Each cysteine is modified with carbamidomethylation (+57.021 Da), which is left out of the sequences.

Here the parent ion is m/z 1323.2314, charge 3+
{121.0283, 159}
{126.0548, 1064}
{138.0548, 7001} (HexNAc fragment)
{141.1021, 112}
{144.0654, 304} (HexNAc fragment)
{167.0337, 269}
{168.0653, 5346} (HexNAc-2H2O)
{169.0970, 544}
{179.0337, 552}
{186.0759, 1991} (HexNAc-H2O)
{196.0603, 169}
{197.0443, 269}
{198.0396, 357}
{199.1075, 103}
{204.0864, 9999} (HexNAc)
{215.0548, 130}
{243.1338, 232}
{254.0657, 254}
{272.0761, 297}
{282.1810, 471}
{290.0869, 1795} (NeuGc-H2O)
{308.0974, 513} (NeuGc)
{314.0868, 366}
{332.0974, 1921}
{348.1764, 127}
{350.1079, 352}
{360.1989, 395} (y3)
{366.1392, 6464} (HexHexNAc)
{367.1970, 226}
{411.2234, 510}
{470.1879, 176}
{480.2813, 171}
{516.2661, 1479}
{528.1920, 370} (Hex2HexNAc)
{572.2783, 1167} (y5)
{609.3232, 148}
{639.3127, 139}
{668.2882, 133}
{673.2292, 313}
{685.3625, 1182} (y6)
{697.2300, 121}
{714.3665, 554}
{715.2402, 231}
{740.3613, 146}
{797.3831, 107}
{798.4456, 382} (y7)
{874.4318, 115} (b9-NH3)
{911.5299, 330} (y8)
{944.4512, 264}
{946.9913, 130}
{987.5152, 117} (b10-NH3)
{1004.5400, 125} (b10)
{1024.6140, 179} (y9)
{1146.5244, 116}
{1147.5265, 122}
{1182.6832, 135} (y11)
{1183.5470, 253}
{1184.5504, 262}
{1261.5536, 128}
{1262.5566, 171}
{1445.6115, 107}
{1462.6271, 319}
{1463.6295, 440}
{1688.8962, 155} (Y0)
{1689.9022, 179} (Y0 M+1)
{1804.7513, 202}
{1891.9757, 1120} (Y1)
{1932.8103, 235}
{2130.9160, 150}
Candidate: YTGN[Glycan:HexNAc5Hex4NeuGc2]ASALLILPDQGR at M+1 (confidence 90%)
PTMs: an N-glycan of composition HexNAc5Hex4NeuGc2 on N4
Molecular formula: C160H260N28O87
Theoretical neutral mass: 3965.6782 Da
Share of listed intensity explained: 72%
Cleavages seen: 7 of 15
From protein: Serine protease inhibitor A3K (Serpina3k, P07759)
Precursor neutral mass: 3966.672 Da (M+1 peak)
Order not fixed by the main ion series: Y1-A5, S6-A7, P12-D13, Q14-R16

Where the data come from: Species: Mus musculus. Proteolytic enzyme: trypsin. Acquired with HCD fragmentation.